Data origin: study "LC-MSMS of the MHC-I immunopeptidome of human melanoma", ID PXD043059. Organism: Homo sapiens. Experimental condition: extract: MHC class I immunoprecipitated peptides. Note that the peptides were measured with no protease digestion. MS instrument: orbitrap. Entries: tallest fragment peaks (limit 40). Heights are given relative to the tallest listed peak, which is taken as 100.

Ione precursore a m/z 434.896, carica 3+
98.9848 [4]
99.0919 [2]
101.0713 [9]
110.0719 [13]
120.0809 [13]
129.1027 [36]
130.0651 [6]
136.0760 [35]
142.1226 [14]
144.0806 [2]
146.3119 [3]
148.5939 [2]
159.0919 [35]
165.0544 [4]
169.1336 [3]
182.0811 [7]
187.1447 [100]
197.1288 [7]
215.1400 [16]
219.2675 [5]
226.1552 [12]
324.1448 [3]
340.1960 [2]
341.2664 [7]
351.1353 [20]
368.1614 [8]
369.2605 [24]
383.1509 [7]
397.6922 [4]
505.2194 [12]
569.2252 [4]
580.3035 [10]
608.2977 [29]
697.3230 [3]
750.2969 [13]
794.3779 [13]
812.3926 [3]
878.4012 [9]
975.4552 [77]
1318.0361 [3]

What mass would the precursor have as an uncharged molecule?
From (m/z − 1.00728) × 3 we get 1301.666 Da.

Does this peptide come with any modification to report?
The answer is no.

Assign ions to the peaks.
y1 at 182.0811 | y2 at 368.1614 | y3 at 505.2194 | y5 at 750.2969 | y6 at 878.4012 | y7 at 975.4552 | b2 at 215.1400 | b2-H2O at 197.1288 | a2 at 187.1447 | PK internal at 226.1552 | HW internal at 324.1448 | PKN internal at 340.1960 | NMH internal at 383.1509 | PKNMH internal at 608.2977 | PKNMHW internal at 794.3779 | imm(H) at 110.0719 | imm(Y) at 136.0760 | imm(W) at 159.0919

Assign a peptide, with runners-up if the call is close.
ITIPKNMHWY (very strong, 99%)

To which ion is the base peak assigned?
m/z 187.1447: a2, the first 2 residues (IT), charge 1+, minus CO.

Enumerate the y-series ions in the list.
y1, y2, y3, y5, y6 and y7.

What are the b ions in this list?
b2.

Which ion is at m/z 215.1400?
The signal at m/z 215.1400 corresponds to b2, namely the first 2 residues (IT), charge 1+.